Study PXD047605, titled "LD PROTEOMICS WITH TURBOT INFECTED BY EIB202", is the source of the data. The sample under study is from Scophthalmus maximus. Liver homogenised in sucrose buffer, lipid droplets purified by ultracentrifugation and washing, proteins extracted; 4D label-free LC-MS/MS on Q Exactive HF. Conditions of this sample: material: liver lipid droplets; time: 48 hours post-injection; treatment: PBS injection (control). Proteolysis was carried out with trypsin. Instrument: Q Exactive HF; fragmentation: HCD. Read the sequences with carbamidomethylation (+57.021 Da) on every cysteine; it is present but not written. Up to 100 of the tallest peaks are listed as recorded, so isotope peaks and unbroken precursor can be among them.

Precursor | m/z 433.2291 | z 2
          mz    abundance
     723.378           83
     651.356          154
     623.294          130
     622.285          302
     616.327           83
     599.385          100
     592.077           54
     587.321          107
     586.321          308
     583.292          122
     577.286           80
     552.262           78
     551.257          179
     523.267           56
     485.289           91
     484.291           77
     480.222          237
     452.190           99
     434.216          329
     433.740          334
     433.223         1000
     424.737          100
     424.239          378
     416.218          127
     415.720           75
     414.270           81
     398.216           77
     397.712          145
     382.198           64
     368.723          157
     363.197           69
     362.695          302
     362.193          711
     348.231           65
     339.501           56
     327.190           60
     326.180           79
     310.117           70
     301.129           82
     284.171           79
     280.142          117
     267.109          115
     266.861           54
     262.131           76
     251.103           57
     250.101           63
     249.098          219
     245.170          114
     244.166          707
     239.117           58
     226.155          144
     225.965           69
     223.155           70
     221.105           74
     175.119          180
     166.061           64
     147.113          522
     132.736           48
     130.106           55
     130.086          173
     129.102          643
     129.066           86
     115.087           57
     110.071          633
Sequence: AAHGDVAPK
Match probability: 0.99
Molecular formula: C37H60N12O12 | Monoisotopic mass: 864.4454 Da | Mass error: -2.0 ppm | Matched intensity: 50% | Backbone bonds with an ion: 7 of 8 | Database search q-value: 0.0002 | Observed mass: 864.444 Da | Stretches of unproven order: G4-D5
Matched peaks:
| m/z | ion |
|---|---|
| 110.071 | imm(H) |
| 115.087 | a2 |
| 129.102 | y1-18 |
| 130.086 | y1-17 |
| 130.106 | y1-18 M+1 |
| 147.113 | y1 |
| 226.155 | y2-18 |
| 244.166 | y2 |
| 245.170 | y2 M+1 |
| 262.131 | b3-18 |
| 280.142 | b3 |
| 310.117 | HGD internal |
| 362.193 | y7^2+ |
| 362.695 | y7^2+ M+1 |
| 363.197 | y7^2+ M+2 |
| 397.712 | y8^2+ |
| 398.216 | y8^2+ M+1 |
| 414.270 | y4 |
| 452.190 | b5 |
| 551.257 | b6 |
| 552.262 | b6 M+1 |
| 586.321 | y6 |
| 587.321 | y6 M+1 |
| 723.378 | y7 |